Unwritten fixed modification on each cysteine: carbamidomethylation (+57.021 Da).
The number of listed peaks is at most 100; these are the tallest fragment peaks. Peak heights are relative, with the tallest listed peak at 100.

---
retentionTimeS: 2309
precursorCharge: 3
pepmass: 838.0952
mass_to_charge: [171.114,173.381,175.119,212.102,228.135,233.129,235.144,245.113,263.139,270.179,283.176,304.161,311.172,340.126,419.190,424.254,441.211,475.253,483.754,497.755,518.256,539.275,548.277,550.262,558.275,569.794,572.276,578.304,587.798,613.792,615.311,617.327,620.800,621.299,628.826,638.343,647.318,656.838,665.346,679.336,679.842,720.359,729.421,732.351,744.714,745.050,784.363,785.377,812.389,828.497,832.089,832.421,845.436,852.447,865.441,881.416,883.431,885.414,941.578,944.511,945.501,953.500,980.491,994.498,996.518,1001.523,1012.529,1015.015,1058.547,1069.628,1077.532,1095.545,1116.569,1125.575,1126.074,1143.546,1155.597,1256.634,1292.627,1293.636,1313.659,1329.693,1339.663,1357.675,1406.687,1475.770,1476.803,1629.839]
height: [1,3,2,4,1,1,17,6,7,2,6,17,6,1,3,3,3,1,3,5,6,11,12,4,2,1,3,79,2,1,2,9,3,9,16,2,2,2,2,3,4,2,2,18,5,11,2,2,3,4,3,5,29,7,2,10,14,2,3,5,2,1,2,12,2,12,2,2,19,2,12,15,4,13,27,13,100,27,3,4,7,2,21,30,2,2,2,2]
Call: YVPISHDAPYLTPGGVLDVVDER
Probability: 0.99
Could also be: none close
Elemental formula: C114H174N28O36 | Explained intensity: 74% | Bonds covered: 17 of 22 | Protein match: Glutamate decarboxylase (gadB, A0A0D8FW59) | Residues: 182-204 | Order taken from the database: Y1-V2, P3-D7
Fragment assignments: y1 at 175.119 | y2 at 304.161 | y3 at 419.190 | y4 at 518.256 | y5 at 617.327 | y6 at 732.351 | y7 at 845.436 | y8 at 944.511 | y9 at 1001.523 | y10 at 1058.547 | y11 at 1155.597 | y11++ at 578.304 | y15 at 1629.839 | y21++ at 1125.575 | b2 at 263.139 | b7 at 812.389 | b8 at 883.431 | b9 at 980.491 | b10 at 1143.546 | b10++ at 572.276 | b11 at 1256.634 | b11++ at 628.826 | b12 at 1357.675 | b12++ at 679.336 | y11-NH3++ at 569.794 | y21-H2O++ at 1116.569 | b12-H2O at 1339.663 | a2 at 235.144 | precursor-H2O+++ at 832.089 | precursor-NH3+++ at 832.421 | int(PGG) at 212.102 | int(GVL) at 270.179 | int(PGGV) at 311.172 | int(SHD) at 340.126 | int(PGGVL) at 424.254 | int(PYLT) at 475.253 | int(PISHD) at 550.262 | int(PISHDA) at 621.299 | b12++ M+1 at 679.842 | y21++ M+1 at 1126.074
Likely also present: AQGDSFQIVIDGGLVR [z=2] - y7 at 729.421 | y8 at 828.497 | y9 at 941.578 | y10 at 1069.628

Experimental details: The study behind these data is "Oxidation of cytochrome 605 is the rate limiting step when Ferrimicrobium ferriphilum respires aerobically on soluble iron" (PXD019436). In terms of species, the sample is from Ferrimicrobium acidiphilum DSM 19497. Experimental condition: strain: DSM 19497; material: cells. Digest: trypsin. Run on Orbitrap Fusion, fragmented with HCD.